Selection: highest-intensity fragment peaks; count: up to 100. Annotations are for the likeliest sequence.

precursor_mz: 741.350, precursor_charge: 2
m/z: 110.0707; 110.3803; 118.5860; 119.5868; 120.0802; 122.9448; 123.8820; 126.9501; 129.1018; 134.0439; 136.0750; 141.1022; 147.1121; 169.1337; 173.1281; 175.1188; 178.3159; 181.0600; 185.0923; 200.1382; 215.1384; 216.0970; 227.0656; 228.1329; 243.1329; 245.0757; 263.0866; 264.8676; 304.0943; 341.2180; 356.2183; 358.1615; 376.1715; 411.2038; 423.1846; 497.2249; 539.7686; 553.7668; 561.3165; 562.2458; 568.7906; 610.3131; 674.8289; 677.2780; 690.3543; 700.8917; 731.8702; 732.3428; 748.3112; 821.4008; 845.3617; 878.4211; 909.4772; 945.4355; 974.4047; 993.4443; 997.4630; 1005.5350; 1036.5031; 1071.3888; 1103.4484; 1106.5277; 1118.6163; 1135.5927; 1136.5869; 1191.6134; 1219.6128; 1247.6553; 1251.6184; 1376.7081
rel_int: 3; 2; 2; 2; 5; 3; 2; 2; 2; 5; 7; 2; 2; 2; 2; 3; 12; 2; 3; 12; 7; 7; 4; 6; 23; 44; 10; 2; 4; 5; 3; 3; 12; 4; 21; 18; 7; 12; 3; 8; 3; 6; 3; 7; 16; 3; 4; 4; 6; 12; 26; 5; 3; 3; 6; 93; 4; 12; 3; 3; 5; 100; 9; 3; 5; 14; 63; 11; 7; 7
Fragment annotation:
134.0439  y1
136.0750  immonium Y
215.1384  LE-CO internal
243.1329  LE internal
245.0757  y2-H2O
263.0866  y2
304.0943  MGD internal
356.2183  ILE internal
358.1615  y3-H2O
376.1715  y3
411.2038  b7(2+)
497.2249  b9(2+)
553.7668  b10(2+)
561.3165  b5
610.3131  b11(2+)
674.8289  b12(2+)
690.3543  b6
732.3428  p-H2O(2+)
821.4008  b7
878.4211  b8
993.4443  b9
1106.5277  b10
1191.6134  a11
1219.6128  b11
Plausible peptides:
- RLGAYEMGDILED (99%)
Modifications: none | Chemical formula: C63H100N16O23S | Calculated monoisotopic mass: 1480.6868 Da | Precursor neutral mass: 1480.685 Da | Order not fixed by the main ion series: R1-Y5

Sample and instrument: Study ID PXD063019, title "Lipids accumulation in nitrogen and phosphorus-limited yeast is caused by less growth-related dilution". Species in the dataset: Yarrowia lipolytica and Rhodotorula toruloides. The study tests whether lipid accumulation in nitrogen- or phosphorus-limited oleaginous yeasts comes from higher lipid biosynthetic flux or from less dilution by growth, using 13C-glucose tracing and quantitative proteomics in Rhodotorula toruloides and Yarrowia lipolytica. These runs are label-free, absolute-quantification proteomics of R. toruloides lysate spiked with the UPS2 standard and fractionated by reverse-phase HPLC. The sample: strain: IFO0880; material: cells; method: label-free data-dependent acquisition, Orbitrap Fusion Lumos. The enzyme used for digestion was trypsin. Fragmentation was done with HCD.